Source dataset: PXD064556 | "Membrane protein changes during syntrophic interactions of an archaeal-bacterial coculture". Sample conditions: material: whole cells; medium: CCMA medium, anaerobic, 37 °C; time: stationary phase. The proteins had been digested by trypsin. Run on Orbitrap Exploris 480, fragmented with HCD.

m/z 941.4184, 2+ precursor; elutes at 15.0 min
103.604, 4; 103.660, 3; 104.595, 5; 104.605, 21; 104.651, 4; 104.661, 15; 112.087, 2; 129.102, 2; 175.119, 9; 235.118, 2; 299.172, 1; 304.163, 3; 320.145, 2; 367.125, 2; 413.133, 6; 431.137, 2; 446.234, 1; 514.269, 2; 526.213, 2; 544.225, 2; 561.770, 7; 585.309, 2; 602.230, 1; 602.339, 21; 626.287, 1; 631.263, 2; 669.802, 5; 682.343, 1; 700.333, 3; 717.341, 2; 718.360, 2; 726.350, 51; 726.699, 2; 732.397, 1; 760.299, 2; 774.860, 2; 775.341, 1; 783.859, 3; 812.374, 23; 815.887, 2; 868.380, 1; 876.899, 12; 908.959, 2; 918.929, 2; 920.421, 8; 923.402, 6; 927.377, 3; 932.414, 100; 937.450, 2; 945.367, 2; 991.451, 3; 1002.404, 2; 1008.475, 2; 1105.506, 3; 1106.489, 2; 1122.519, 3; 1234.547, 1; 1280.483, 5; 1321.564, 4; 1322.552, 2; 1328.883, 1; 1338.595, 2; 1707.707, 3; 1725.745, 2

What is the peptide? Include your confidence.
{"EEGDLSENAGYDAARER": "almost certain"}

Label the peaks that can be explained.
112.087: imm. R-NH3; 175.119: y1; 304.163: y2; 413.133: b4-H2O; 431.137: b4; 514.269: y4-NH3; 526.213: b5-H2O; 544.225: b5; 561.770: y10(2+); 585.309: y5-NH3; 602.339: y5; 626.287: y11(2+); 631.263: b6; 669.802: y12(2+); 700.333: y6-NH3; 717.341: y13-H2O(2+); 726.350: y13(2+); 760.299: b7; 774.860: y14-H2O(2+); 775.341: y14-NH3(2+); 783.859: y14(2+); 812.374: y15(2+); 868.380: y16-NH3(2+); 876.899: y16(2+); 920.421: y8-NH3; 927.377: b9-H2O; 932.414: precursor-H2O(2+); 937.450: y8; 945.367: b9; 991.451: y9-NH3; 1002.404: b10; 1008.475: y9; 1105.506: y10-NH3; 1122.519: y10; 1234.547: y11-NH3; 1280.483: b12; 1321.564: y12-NH3; 1338.595: y12; 1707.707: b16

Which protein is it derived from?
Transcription elongation factor GreA (greA, Q725M4, Nitratidesulfovibrio vulgaris), residues 37 to 53.

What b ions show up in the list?
b4, b5, b6, b7, b9, b10, b12 and b16.